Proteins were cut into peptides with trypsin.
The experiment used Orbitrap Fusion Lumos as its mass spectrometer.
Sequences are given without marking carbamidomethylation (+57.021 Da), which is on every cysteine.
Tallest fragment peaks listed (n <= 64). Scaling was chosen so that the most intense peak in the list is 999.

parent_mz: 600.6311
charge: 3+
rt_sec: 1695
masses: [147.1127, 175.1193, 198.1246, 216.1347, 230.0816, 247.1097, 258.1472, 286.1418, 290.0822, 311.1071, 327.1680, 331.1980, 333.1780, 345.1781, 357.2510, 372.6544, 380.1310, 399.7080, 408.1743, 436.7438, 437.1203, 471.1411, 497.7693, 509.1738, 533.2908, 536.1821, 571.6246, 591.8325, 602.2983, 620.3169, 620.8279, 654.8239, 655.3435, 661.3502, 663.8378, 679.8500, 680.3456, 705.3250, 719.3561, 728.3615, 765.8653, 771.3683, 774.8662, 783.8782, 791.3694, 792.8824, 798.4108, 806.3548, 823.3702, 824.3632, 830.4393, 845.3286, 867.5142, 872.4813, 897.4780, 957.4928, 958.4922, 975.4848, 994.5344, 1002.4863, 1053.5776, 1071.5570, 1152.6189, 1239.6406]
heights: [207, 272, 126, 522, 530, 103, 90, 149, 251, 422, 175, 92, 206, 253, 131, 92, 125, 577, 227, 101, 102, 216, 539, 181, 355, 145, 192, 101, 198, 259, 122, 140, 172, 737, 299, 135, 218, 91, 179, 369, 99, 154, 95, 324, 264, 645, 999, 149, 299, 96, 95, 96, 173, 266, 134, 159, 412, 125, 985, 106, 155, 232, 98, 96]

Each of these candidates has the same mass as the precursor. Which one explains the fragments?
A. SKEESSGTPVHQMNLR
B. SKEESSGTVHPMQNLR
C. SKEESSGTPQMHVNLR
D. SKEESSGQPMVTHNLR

Option: A; peptide: SKEESSGTPVHQMNLR.

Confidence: 0.99
Ions assigned: y1 = 175.1193, b2-H2O = 198.1246, b2 = 216.1347, internal-KE = 258.1472, b3-H2O = 327.1680, b3 = 345.1781, y6 2+ = 399.7080, y8 2+ = 497.7693, y4 = 533.2908, y15 3+ = 571.6246, y11 2+ = 620.3169, y12-H2O 2+ = 654.8239, y5 = 661.3502, y12 2+ = 663.8378, y13-H2O 2+ = 719.3561, y13 2+ = 728.3615, y14-H2O 2+ = 783.8782, y14 2+ = 792.8824, y6 = 798.4108, b8 = 806.3548, y7 = 897.4780, y8 = 994.5344, b10 = 1002.4863, y11 = 1239.6406